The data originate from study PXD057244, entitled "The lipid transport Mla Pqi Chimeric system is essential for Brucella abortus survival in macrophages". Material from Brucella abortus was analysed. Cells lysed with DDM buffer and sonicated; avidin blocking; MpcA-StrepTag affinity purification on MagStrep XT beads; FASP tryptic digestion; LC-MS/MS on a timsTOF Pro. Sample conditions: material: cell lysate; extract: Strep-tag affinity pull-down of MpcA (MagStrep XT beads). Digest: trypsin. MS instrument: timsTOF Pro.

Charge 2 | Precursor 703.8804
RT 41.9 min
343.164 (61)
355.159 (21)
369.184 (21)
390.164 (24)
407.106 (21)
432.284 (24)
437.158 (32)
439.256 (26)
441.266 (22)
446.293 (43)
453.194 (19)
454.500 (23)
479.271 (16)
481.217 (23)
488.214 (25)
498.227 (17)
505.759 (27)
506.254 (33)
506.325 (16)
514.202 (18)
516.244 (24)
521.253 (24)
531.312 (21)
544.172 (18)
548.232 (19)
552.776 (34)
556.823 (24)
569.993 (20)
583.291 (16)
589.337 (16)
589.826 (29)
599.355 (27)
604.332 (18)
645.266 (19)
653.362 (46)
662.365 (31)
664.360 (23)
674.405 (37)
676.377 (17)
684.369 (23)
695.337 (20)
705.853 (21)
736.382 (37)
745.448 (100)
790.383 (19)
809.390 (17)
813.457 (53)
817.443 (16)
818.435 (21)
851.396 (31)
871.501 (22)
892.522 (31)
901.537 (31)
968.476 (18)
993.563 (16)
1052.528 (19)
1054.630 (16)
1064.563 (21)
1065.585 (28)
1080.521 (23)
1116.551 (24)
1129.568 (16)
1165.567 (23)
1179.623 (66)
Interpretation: LNDATFADLSVLK - 99%
Modifications: none; Elemental formula: C63H103N15O21; Theoretical neutral mass: 1405.7453 Da; Intensity explained: 23%; Bond coverage: 7 of 12; From protein: Uncharacterized protein (BruAb1_1468, Q57C38); Protein positions: 7-19; Stretches of unproven order: L1-N2, D8-L9, S10-K13
Fragment assignments: y7 (745.448), y11 (1179.623), b3 (343.164), y4 (446.293), y6 (674.405), y8 (892.522), b5-NH3 (498.227), y9 (993.563), b11-H2O (1129.568)